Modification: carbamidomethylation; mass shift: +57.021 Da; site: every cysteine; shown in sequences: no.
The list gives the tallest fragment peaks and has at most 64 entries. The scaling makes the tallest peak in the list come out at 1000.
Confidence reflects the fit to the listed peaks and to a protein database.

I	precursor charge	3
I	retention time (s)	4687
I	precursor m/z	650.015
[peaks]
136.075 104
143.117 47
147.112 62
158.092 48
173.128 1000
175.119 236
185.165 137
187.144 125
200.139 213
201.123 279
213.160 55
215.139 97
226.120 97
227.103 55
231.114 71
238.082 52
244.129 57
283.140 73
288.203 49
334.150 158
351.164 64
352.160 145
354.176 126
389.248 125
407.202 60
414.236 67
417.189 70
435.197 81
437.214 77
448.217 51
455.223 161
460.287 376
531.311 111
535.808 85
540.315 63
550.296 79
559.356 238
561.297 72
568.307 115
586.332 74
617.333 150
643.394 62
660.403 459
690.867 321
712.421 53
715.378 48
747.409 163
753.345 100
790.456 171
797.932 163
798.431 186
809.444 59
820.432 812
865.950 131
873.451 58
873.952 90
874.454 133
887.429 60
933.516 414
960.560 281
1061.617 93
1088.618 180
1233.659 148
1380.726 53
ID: SLH[+15.9949]TLFGDKLCTVATLR (confidence 90%)
Monoisotopic mass: 1947.0248 Da | Share of listed intensity explained: 71% | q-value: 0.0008 | Protein's organism: Homo sapiens | Precursor neutral mass: 1947.023 Da
Ions assigned: y(1)-NH3 (158.092) | a(2) (173.128) | y(1) (175.119) | int TL-CO (187.144) | b(2) (201.123) | int TL (215.139) | int DK (244.129) | y(2) (288.203) | b(3) (354.176) | y(3) (389.248) | int GDKL (414.236) | b(4)-H2O (437.214) | int FGDK (448.217) | b(4) (455.223) | y(4) (460.287) | y(9)(2+) (531.311) | a(5) (540.315) | b(5)-H2O (550.296) | y(5) (559.356) | b(5) (568.307) | y(11)(2+) (617.333) | y(6) (660.403) | y(12)(2+) (690.867) | b(6) (715.378) | y(13)(2+) (747.409) | y(14)(2+) (797.932) | y(14)(2+)+i (798.431) | y(7) (820.432) | y(15)-NH3(2+) (865.950) | y(15)(2+) (874.454) | b(8) (887.429) | y(8) (933.516) | y(9) (1061.617) | y(11) (1233.659) | y(12) (1380.726)

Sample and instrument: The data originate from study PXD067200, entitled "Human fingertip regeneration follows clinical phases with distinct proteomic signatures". The sample under study is from Homo sapiens. The protease here was trypsin. Instrument = Q Exactive HF.